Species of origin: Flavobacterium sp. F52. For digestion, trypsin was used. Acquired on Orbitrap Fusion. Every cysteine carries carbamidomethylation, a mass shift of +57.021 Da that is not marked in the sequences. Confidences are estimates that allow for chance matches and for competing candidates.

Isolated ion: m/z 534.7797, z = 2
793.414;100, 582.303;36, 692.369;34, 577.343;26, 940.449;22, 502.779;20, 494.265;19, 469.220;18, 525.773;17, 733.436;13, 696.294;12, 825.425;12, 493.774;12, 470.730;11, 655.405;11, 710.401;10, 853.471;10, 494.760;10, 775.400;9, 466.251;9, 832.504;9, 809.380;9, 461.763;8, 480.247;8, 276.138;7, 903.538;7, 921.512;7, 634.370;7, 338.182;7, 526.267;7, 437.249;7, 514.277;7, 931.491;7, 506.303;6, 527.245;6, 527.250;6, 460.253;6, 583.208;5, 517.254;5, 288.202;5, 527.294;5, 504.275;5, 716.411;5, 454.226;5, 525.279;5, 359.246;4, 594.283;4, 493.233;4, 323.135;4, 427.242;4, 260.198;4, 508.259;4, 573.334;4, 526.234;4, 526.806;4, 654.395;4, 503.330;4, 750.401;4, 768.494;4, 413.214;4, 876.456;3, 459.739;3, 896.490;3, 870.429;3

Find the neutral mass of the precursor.
Neutral mass = 2 × (m/z − 1.00728) = 1067.545 Da.

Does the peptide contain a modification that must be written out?
The answer is yes: oxidation on M1.

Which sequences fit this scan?
M(ox)KTDAFALR (0.99)

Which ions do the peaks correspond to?
276.138 = b2; 288.202 = y2; 502.779 = p-CH4SO++; 506.303 = y4; 525.773 = p-H2O++; 526.267 = p-NH3++; 577.343 = y5; 692.369 = y6; 775.400 = y7-H2O; 793.414 = y7; 921.512 = y8

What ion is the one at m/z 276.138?
m/z: 276.138 | Ion: b2 | Description: the first 2 residues (MK), charge 1+

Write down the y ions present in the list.
y2, y4, y5, y6, y7 and y8.

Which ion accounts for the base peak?
The signal at m/z 793.414 corresponds to y7, namely the last 7 residues (TDAFALR), charge 1+.

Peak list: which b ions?
b2.